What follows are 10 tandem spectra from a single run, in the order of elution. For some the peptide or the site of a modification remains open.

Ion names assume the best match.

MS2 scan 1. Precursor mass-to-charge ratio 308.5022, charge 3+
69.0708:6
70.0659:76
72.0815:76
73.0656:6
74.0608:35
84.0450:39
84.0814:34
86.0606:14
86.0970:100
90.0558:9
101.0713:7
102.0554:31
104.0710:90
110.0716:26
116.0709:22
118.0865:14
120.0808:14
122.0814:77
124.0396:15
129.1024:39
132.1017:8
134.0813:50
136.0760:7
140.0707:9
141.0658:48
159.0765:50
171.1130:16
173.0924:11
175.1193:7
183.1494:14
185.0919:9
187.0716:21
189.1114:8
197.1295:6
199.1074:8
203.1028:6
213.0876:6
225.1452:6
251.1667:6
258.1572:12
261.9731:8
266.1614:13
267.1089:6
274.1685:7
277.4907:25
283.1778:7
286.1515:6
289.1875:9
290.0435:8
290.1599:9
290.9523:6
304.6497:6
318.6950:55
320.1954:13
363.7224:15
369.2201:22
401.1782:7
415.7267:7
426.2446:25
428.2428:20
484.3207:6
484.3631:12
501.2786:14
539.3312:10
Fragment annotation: 70.07 = immonium P | 74.06 = immonium T | 84.05 = immonium E-H2O | 84.08 = immonium K-NH3 | 86.10 = immonium L/I | 90.06 = y1+ | 102.06 = immonium E | 110.07 = immonium H | 159.08 = a2+ | 187.07 = b2+ | 289.19 = y3+ | 318.70 = y6++ | 369.22 = y7++ | 426.24 = y4+ | 539.33 = y5+
Interpretation: GETPIHKAA, 0.99
Chemical formula: C40H66N12O13 | From protein: Ankyrin repeat domain-containing protein 10 (ANKRD10, Q9NXR5) | Order not shown by the fragments: G1-E2, K7-A8

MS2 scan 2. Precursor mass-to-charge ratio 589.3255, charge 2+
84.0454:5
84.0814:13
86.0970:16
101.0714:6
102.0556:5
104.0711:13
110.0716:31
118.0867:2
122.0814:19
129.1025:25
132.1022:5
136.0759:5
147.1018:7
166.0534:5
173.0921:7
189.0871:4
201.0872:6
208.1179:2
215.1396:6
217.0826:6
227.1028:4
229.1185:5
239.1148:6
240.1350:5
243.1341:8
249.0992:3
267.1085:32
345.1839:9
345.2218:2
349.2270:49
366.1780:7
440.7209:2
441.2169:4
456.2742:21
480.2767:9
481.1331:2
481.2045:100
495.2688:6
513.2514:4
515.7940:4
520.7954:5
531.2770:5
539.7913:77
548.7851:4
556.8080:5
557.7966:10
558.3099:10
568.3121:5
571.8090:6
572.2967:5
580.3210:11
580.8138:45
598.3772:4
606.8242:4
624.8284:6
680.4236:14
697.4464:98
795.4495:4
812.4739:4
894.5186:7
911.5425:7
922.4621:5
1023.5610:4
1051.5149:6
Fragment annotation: 84.05 = immonium E-H2O | 102.06 = immonium E | 110.07 = immonium H | 118.09 = y1+ | 229.12 = internal EV | 239.11 = a2+ | 249.10 = b2-H2O+ | 267.11 = b2+ | 345.22 = y3+ | 349.23 = y6++ | 366.18 = b3+ | 456.27 = y8++ | 481.20 = b4+ | 495.27 = b8++ | 520.80 = y9++ | 580.32 = prec-H2O++ | 580.81 = prec-NH3++ | 680.42 = y6-NH3+ | 697.45 = y6+ | 795.45 = y7-NH3+ | 812.47 = y7+ | 894.52 = y8-NH3+ | 911.54 = y8+ | 1023.56 = y9-NH3+
Interpretation: HEVDPVRRAV, 0.99
Chemical formula: C50H84N18O15 | From protein: G1/S-specific cyclin-D2 (CCND2, P30279) | Order not shown by the fragments: P5-R7

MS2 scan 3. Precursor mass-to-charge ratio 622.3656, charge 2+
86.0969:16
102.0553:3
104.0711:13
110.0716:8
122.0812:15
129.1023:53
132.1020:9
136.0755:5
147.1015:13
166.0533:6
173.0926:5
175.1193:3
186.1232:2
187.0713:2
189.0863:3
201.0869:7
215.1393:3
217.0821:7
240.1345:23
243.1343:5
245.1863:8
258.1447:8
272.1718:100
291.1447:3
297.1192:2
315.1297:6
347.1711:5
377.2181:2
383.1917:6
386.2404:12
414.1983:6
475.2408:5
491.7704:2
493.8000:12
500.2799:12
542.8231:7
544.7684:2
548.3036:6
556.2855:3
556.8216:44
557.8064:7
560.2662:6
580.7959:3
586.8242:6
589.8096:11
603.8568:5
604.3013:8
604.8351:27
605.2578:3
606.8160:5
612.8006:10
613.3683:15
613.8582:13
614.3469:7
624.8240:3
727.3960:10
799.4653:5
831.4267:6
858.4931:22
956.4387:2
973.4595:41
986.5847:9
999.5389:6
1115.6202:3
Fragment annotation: 86.10 = immonium L/I | 102.06 = immonium E | 132.10 = y1+ | 240.13 = b2-H2O+ | 245.19 = y2+ | 258.14 = b2+ | 386.24 = b3+ | 491.77 = b9-NH3++ | 493.80 = y9++ | 500.28 = b9++ | 548.30 = b10-NH3++ | 556.82 = b10++ | 613.37 = prec-H2O++ | 613.86 = prec-NH3++ | 799.47 = b7+ | 858.49 = y8+ | 986.58 = y9+ | 999.54 = b9+ | 1115.62 = y10+
Interpretation: KEKPTSKAELL, 0.98
Chemical formula: C55H98N14O18 | From protein: EF-hand calcium-binding domain-containing protein 7 (EFCAB7, A8K855) | Order not shown by the fragments: P4-K7, A8-E9

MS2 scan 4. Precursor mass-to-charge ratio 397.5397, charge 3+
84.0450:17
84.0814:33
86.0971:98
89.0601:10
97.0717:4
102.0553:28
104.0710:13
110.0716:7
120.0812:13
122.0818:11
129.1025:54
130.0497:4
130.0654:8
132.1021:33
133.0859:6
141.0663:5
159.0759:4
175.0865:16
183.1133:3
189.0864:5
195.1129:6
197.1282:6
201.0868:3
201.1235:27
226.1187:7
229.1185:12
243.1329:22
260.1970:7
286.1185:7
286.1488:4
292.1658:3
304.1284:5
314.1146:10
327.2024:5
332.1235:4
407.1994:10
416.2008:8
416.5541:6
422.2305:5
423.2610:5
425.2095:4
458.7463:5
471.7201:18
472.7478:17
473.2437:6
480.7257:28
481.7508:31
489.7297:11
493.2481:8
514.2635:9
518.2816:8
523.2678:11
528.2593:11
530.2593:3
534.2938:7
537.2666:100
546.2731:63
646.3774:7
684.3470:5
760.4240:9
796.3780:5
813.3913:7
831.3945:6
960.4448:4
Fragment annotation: 84.05 = immonium E-H2O | 86.10 = immonium L/I | 102.06 = immonium E | 132.10 = y1+ | 201.12 = a2+ | 229.12 = b2+ | 684.35 = b6-H2O+ | 813.39 = b7-H2O+ | 831.39 = b7+ | 960.44 = b8+
Interpretation: VELM[+15.9949]VNEEVI, 0.70; TTNNKNEKEL, 0.10; other, 0.20

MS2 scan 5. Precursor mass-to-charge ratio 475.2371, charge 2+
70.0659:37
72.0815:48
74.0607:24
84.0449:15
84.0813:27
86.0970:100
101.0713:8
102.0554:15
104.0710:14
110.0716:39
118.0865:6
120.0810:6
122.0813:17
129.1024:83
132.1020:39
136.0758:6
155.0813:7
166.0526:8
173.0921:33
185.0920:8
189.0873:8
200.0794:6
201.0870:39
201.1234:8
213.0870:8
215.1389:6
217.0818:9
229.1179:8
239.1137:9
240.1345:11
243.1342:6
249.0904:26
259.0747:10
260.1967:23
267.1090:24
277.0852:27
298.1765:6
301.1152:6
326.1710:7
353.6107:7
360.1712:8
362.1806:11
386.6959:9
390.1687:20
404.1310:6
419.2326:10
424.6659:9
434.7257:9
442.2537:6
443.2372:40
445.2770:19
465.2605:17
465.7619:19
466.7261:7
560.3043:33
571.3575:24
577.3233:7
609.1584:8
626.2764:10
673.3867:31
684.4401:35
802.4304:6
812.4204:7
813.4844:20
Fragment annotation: 84.04 = immonium E-H2O | 84.08 = immonium K-NH3 | 86.10 = immonium L/I | 101.07 = immonium Q | 102.06 = immonium E | 132.10 = y1+ | 213.09 = b2-CH4SO+ | 249.09 = a2+ | 259.07 = b2-H2O+ | 260.20 = y2+ | 277.09 = b2+ | 301.12 = internal DGQ | 326.17 = b3-CH4SO+ | 390.17 = b3+ | 443.24 = prec-CH4SO++ | 445.28 = y4+ | 466.73 = prec-NH3++ | 560.30 = y5+ | 626.28 = b6-CH4SO+ | 673.39 = y6+ | 802.43 = y7+
Interpretation: M[+15.9949]EIDGQKL, 0.99
Chemical formula: C39H68N10O15S | From protein: SWI/SNF-related matrix-associated actin-dependent regulator of chromatin subfamily B member 1 (SMARCB1, Q12824) | Order not shown by the fragments: G5-Q6

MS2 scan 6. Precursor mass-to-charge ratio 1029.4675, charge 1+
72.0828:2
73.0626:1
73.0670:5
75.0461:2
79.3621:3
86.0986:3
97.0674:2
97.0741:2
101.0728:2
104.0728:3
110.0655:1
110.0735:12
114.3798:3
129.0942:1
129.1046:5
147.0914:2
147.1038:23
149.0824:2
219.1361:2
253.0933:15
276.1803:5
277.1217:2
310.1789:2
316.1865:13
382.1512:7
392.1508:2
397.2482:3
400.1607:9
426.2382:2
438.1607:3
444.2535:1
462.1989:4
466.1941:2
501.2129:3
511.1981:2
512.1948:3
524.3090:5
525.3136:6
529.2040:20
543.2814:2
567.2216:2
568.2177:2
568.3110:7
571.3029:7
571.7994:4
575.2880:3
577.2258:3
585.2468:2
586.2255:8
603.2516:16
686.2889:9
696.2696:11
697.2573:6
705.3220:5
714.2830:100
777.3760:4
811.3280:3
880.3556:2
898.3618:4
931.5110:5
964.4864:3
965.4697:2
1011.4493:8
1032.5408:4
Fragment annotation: 110.07 = immonium H | 219.14 = y2+ | 253.09 = b2+ | 316.19 = y3+ | 400.16 = b3+ | 426.24 = y4-H2O+ | 462.20 = internal FEGQ | 501.21 = a4+ | 511.20 = b4-H2O+ | 529.20 = b4+ | 568.22 = b5-H2O+ | 586.23 = b5+ | 686.29 = a6+ | 696.27 = b6-H2O+ | 697.26 = b6-NH3+ | 714.28 = b6+ | 777.38 = y7+ | 811.33 = b7+ | 880.36 = b8-H2O+ | 898.36 = b8+ | 1011.45 = prec-H2O+
Interpretation: HDFEGQPSL, 0.99
Chemical formula: C45H64N12O16 | From protein: Mothers against decapentaplegic homolog 4 (SMAD4, Q13485) | Order not shown by the fragments: H1-D2

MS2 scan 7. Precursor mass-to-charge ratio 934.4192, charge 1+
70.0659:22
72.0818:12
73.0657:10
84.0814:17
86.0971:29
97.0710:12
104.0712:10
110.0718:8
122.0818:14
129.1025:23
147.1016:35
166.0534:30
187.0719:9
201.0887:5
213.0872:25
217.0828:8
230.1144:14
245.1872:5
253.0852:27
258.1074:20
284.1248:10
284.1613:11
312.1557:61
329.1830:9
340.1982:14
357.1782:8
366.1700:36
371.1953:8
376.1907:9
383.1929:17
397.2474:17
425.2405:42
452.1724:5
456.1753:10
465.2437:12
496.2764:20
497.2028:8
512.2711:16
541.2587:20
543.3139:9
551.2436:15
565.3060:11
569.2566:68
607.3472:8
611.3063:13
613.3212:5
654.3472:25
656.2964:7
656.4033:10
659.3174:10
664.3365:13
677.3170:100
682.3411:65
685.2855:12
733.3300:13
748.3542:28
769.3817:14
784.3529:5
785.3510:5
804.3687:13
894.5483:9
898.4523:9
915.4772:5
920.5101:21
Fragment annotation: 70.07 = immonium P | 72.08 = immonium V | 86.10 = immonium L/I | 166.05 = y1+ | 187.07 = b2+ | 201.09 = internal EA | 213.09 = internal PD | 230.11 = a3+ | 253.09 = y2+ | 258.11 = b3+ | 284.12 = internal APD | 312.16 = internal PDV | 366.17 = y3+ | 383.19 = internal APDV | 425.24 = internal PDVL | 512.27 = internal PDVLS | 541.26 = a6+ | 551.24 = b6-H2O+ | 569.26 = b6+ | 613.32 = y6-CH4SO+ | 654.35 = a7+ | 664.34 = b7-H2O+ | 677.32 = y6+ | 682.34 = b7+ | 748.35 = y7+
Interpretation: GEAPDVLSM[+15.9949], 0.99
Chemical formula: C38H63N9O16S | From protein: Codanin-1 (CDAN1, Q8IWY9) | Order not shown by the fragments: G1-E2, P4-V6

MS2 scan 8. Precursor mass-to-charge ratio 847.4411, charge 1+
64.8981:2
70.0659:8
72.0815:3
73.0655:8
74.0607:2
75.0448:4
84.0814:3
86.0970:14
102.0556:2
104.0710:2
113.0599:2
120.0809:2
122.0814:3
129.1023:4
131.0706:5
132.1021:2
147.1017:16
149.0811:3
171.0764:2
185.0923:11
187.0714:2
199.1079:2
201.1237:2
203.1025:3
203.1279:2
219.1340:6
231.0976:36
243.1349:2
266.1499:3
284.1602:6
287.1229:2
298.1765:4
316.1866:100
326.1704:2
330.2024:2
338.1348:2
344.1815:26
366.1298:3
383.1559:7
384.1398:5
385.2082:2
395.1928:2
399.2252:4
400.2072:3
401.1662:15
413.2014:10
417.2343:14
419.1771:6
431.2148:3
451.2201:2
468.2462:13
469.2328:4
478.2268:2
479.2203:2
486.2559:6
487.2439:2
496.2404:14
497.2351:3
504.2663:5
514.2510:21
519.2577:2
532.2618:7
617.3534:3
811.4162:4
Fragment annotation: 70.07 = immonium P | 74.06 = a1+ | 86.10 = immonium L/I | 102.06 = immonium E | 132.10 = y1+ | 185.09 = internal PS | 199.11 = internal TP | 201.12 = y2-H2O+ | 203.10 = a2+ | 219.13 = y2+ | 231.10 = b2+ | 243.13 = internal EI | 298.18 = y3-H2O+ | 316.19 = y3+ | 344.18 = b3+ | 399.23 = y4-H2O+ | 413.20 = b4-H2O+ | 417.23 = y4+ | 431.21 = b4+ | 486.26 = y5-H2O+ | 504.27 = y5+ | 514.25 = b5-H2O+ | 532.26 = b5+ | 617.35 = y6+
Interpretation: TEISTPSL, 0.99
Chemical formula: C36H62N8O15 | From protein: TLR adapter interacting with SLC15A4 on the lysosome (TASL, Q9HAI6) | Order not shown by the fragments: T1-E2

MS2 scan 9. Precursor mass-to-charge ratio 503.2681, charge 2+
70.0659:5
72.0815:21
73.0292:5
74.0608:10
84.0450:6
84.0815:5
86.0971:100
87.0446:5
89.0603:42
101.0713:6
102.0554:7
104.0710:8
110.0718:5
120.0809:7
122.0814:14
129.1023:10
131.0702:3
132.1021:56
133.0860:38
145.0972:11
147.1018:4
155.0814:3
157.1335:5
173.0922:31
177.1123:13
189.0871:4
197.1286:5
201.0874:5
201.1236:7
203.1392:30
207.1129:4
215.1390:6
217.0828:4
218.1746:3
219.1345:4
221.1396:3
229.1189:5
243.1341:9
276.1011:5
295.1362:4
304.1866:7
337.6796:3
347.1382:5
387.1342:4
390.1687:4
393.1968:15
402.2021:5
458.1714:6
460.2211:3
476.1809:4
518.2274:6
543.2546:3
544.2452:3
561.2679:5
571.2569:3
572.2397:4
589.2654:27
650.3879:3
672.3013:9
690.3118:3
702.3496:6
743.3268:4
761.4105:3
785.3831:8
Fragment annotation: 74.06 = immonium T | 84.05 = immonium E-H2O | 86.10 = immonium L/I | 101.07 = immonium Q | 102.06 = immonium E | 132.10 = y1+ | 145.10 = internal TA-CO | 155.08 = internal TA-H2O | 173.09 = internal TA | 203.14 = y2+ | 215.14 = a2+ | 243.13 = b2+ | 276.10 = internal M[+15.9949]Q | 304.19 = y3+ | 347.14 = internal M[+15.9949]QA | 390.17 = b3+ | 460.22 = internal M[+15.9949]QAI | 476.18 = internal EM[+15.9949]QA | 518.23 = b4+ | 561.27 = a5+ | 571.26 = b5-H2O+ | 572.24 = b5-NH3+ | 589.27 = b5+ | 702.35 = b6+ | 785.38 = b7-H2O+
Interpretation: IEM[+15.9949]QAITAL, 0.99
Chemical formula: C43H76N10O15S | From protein: GTP-binding protein 4 (GTPBP4, Q9BZE4) | Order not shown by the fragments: I1-E2

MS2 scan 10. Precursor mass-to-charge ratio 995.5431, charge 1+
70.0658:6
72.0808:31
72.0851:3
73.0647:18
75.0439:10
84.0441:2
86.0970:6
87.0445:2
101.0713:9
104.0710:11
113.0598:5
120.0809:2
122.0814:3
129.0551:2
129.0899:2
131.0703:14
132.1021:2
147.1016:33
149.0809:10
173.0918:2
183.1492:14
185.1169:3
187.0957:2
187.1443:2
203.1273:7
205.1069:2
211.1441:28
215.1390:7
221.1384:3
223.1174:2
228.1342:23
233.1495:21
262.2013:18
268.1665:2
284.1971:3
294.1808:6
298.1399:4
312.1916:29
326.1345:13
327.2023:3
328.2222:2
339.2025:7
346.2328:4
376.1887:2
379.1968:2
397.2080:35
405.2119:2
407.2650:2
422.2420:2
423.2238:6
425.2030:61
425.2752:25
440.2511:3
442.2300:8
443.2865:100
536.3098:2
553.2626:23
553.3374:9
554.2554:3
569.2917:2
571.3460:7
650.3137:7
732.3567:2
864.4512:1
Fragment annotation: 70.07 = immonium P | 72.08 = immonium V | 84.04 = a1+ | 86.10 = immonium L/I | 101.07 = immonium Q | 132.10 = y1+ | 183.15 = internal PL-CO | 211.14 = internal PL | 215.14 = y2-H2O+ | 228.13 = internal VQ | 233.15 = y2+ | 294.18 = internal PLT-H2O | 298.14 = a3+ | 312.19 = internal PLT | 326.13 = b3+ | 327.20 = internal VVQ | 328.22 = y3-H2O+ | 339.20 = internal QPL | 346.23 = y3+ | 397.21 = a4+ | 425.20 = b4+ | 425.28 = y4-H2O+ | 440.25 = internal QPLT | 442.23 = internal DVVQ | 443.29 = y4+ | 553.26 = b5+ | 553.34 = y5-H2O+ | 571.35 = y5+ | 650.31 = b6+ | 864.45 = b8+
Interpretation: [-17.0265]-QDVVQPLTL, 0.99
Chemical formula: C45H74N10O15 | From protein: Lipid droplet-regulating VLDL assembly factor AUP1 (AUP1, Q9Y679) | Order not shown by the fragments: Q1-V3

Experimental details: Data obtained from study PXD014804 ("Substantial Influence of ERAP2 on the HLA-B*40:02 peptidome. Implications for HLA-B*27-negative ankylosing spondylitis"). Sample from Homo sapiens. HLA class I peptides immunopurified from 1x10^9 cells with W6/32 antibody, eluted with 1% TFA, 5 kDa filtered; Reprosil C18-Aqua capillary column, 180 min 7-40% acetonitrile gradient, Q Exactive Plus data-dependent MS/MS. Conditions of this sample: strain: HMy2.C1R transfected with HLA-B*40:02; material: B lymphoblastoid cells; extract: HLA class I-bound peptides (W6/32 immunoaffinity, acid elution). No enzymatic digestion preceded the measurement of these peptides. MS/MS fragmentation: HCD.